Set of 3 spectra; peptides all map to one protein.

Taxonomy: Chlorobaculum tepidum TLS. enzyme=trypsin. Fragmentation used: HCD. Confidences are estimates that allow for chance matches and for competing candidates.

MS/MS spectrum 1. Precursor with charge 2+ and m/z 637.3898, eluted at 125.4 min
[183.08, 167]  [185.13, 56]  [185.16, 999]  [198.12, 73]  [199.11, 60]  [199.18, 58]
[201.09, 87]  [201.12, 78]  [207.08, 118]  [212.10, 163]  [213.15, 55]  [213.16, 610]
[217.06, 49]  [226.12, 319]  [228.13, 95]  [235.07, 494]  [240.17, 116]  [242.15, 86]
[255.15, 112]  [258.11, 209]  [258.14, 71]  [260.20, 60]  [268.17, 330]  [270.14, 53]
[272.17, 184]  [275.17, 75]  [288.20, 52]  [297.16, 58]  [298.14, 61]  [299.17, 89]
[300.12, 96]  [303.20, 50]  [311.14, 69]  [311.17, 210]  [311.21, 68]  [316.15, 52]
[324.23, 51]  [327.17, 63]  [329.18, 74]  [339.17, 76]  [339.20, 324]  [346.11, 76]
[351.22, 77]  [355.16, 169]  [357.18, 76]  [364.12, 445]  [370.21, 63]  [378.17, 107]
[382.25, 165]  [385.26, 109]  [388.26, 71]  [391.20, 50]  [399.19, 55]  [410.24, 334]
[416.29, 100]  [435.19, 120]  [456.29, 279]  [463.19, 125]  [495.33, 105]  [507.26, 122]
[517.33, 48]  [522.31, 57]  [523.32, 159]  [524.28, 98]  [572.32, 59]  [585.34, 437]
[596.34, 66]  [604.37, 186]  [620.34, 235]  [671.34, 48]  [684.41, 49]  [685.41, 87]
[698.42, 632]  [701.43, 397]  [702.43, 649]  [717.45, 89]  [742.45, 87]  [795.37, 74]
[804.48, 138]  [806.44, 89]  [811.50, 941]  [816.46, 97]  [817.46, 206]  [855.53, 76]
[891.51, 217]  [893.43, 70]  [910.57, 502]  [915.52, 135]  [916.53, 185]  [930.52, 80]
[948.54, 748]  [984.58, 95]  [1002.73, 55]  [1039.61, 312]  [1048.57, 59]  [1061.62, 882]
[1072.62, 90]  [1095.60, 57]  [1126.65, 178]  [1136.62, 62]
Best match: LVLGSSISTLGVK
Probability: 99%
Peak labels:
- a2, 185.16
- b2, 213.16
- LGS internal, 258.14
- y3, 303.20
- y4, 416.29
- y5, 517.33
- y11-H2O^2, 522.31
- y6, 604.37
- y7, 717.45
- y8, 804.48
- y9, 891.51
- y10-H2O, 930.52
- y10, 948.54
- y11, 1061.62
Likely also present: M[Oxidation]SEVLLEALPR/2 at m/z 637.35, with b2 235.07, y2 272.17, b3 364.12, y3 385.26, y4 456.29, b4 463.19, y5 585.34, y6 698.42, y7 811.50, y8 910.57, y9 1039.61, y10 1126.65

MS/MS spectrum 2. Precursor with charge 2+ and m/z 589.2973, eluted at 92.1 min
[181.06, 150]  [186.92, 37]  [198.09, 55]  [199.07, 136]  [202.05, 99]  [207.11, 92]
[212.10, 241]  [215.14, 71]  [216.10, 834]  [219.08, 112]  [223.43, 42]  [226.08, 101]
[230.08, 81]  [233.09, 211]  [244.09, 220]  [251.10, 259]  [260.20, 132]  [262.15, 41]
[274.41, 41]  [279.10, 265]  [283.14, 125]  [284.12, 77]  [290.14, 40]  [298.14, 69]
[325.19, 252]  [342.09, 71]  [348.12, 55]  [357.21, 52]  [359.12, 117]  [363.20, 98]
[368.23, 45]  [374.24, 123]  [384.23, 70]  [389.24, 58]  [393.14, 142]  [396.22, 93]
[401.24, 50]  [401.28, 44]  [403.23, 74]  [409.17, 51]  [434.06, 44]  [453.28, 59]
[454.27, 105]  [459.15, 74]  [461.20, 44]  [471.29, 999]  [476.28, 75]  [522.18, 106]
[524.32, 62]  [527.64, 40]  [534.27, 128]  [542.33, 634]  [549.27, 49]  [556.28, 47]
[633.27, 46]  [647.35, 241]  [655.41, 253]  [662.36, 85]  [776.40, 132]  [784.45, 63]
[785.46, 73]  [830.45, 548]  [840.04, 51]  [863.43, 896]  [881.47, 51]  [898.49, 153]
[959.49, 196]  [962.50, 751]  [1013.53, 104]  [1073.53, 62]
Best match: SQVSEIMLDR
Probability: 99%
Peak labels:
- b2-H2O, 198.09
- b2-NH3, 199.07
- b2, 216.10
- y2, 290.14
- b3-NH3, 298.14
- y3, 403.23
- y4, 534.27
- y5, 647.35
- y6, 776.40
- y7, 863.43
- y8, 962.50
- y9-NH3, 1073.53

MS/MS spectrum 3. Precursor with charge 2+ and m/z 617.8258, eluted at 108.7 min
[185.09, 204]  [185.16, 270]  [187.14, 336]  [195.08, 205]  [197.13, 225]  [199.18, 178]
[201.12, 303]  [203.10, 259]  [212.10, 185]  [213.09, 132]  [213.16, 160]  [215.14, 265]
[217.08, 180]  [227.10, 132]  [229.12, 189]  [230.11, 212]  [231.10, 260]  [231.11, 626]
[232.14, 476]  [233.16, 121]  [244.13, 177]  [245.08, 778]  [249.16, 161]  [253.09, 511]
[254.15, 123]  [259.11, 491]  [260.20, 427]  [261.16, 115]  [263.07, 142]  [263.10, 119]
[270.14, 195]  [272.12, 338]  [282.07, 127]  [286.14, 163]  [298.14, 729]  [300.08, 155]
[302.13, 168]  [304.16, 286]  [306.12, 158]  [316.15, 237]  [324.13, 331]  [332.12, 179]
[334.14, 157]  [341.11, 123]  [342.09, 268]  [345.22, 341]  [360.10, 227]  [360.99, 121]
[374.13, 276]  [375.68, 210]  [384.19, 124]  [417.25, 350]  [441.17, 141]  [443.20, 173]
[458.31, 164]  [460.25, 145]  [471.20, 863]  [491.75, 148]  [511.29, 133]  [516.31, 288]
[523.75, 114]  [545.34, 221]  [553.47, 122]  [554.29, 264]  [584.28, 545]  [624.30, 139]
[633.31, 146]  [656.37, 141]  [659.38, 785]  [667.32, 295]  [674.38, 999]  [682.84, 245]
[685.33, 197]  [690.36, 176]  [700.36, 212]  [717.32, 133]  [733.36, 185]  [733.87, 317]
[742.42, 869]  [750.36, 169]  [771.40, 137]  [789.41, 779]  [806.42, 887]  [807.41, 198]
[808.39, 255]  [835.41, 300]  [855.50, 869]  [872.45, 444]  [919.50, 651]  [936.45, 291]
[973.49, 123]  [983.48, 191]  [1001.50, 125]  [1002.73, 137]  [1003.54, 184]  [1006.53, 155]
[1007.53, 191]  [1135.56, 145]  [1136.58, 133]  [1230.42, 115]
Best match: DSIIM[Oxidation]NSIIGR
Probability: 99%
Peak labels:
- y2, 232.14
- b3-H2O, 298.14
- b3, 316.15
- y3, 345.22
- y4, 458.31
- y8^2, 460.25
- y5, 545.34
- y6, 659.38
- y7-CH4SO, 742.42
- y7, 806.42
- y8-CH4SO, 855.50
- y8, 919.50
Likely also present: HDAFLTTQM[Oxidation]DGTVIER/3 at m/z 617.30, with b2 253.09, y2 304.16, b3 324.13, y3 417.25, b4 471.20, y4 516.31, b5 584.28, y6 674.38, b6 685.33, y7 789.41, y8 936.45

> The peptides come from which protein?
Glucose-1-phosphate thymidylyltransferase, putative (CT0727, Q8KEG2).

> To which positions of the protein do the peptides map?
LVLGSSISTLGVK (115-127), DSIIMNSIIGR (277-287), SQVSEIMLDR (289-298).

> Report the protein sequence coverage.
Sequence coverage: 34/325 residues, 10%.